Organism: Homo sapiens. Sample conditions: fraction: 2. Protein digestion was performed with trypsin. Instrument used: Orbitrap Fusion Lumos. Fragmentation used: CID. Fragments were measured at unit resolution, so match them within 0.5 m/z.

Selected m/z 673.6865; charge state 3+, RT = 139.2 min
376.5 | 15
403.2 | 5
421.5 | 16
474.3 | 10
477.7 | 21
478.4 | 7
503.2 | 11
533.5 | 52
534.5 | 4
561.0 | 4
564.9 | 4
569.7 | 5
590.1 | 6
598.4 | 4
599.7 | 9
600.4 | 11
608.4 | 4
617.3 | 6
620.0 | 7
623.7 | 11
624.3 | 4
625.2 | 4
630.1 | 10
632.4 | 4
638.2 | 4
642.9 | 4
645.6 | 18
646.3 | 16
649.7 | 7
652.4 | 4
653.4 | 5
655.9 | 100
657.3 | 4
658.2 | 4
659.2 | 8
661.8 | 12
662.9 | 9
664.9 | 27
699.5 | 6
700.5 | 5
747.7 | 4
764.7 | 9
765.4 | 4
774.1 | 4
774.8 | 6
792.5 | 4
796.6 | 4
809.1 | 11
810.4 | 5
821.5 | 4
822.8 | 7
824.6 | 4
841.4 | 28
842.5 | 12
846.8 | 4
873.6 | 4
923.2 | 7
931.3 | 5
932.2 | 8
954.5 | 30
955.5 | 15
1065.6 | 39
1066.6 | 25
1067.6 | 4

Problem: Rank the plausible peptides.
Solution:
1. [TMT6plex]-YTEM[Oxidation]ALPFFSLAEVR (prob. 0.99)

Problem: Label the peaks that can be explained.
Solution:
m/z 403.2: y_3
m/z 421.5: b_5++
m/z 474.3: y_4
m/z 477.7: b_6++
m/z 533.5: y_9++
m/z 599.7: b_8++
m/z 809.1: b_12++
m/z 821.5: y_7
m/z 841.4: b_5
m/z 842.5: b_5 isotope
m/z 954.5: b_6
m/z 955.5: b_6 isotope
m/z 1065.6: y_9
m/z 1066.6: y_9 isotope